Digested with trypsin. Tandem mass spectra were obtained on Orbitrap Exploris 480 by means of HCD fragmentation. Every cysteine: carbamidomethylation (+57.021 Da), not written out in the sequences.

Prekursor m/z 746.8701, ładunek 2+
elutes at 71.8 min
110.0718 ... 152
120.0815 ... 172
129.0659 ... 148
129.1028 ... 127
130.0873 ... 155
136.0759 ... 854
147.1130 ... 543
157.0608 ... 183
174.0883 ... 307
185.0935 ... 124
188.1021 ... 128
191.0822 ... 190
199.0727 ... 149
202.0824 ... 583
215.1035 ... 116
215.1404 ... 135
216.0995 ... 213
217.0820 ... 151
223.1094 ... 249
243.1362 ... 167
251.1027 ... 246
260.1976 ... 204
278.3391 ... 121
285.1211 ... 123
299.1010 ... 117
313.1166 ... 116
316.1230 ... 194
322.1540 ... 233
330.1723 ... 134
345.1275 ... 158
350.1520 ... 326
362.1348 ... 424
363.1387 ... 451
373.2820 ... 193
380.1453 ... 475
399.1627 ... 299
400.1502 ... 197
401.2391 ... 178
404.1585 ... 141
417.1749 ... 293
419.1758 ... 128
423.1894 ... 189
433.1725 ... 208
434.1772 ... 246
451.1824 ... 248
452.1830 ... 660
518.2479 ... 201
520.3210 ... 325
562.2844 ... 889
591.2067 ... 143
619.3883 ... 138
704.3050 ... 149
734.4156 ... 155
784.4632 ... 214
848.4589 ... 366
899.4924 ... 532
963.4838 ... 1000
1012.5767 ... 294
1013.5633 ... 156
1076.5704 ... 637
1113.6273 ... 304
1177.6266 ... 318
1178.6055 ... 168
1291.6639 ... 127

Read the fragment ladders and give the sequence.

Taking the precursor at m/z 746.8701 with its charge of 2+, we get a neutral mass of 1491.726 Da.

y series, C-terminal end first, starting from the mass of water plus a proton (19.018):
y1 147.1130: +128.0952 = K
y2 260.1976: +113.0846 = L/I
y3 373.2820: +113.0844 = L/I
y4 520.3210: +147.0390 = M(+15.99)
y5 619.3883: +99.0673 = V
y6 734.4156: +115.0273 = D
y7 848.4589: +114.0433 = N
y8 963.4838: +115.0249 = D
y9 1076.5704: +113.0866 = L/I
y10 1177.6266: +101.0562 = T
y11 1291.6639: +114.0373 = N
Taking the last y ion from MH+ leaves 201.07 = maybe N + S; order not shown

From the N-terminus, the b series, with one proton (1.007) as its origin:
b2 202.0824: +201.0751 = maybe N + S; order not shown
b3 316.1230: +114.0406 = N
b4 417.1749: +101.0519 = T

These steps get as far as <gap 201.0751>NTLDNDVM(ox)LLK, leaving the gaps open. Read L as L or I.

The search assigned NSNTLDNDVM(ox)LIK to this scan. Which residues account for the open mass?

The gap of 201.0751 is NS, calculated 201.075.
The peptide's calculated mass is 1491.724 Da.

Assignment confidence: 99%
Fragment annotation: 129.1028 is y1-H2O, 130.0873 is y1-NH3, 147.1130 is y1, 174.0883 is a2, 202.0824 is b2, 260.1976 is y2, 299.1010 is b3-NH3, 316.1230 is b3, 373.2820 is y3, 399.1627 is b4-H2O, 400.1502 is b4-NH3, 417.1749 is b4, 520.3210 is y4, 619.3883 is y5, 734.4156 is y6, 784.4632 is y7-CH4SO, 848.4589 is y7, 899.4924 is y8-CH4SO, 963.4838 is y8, 1012.5767 is y9-CH4SO, 1076.5704 is y9, 1113.6273 is y10-CH4SO, 1177.6266 is y10, 1291.6639 is y11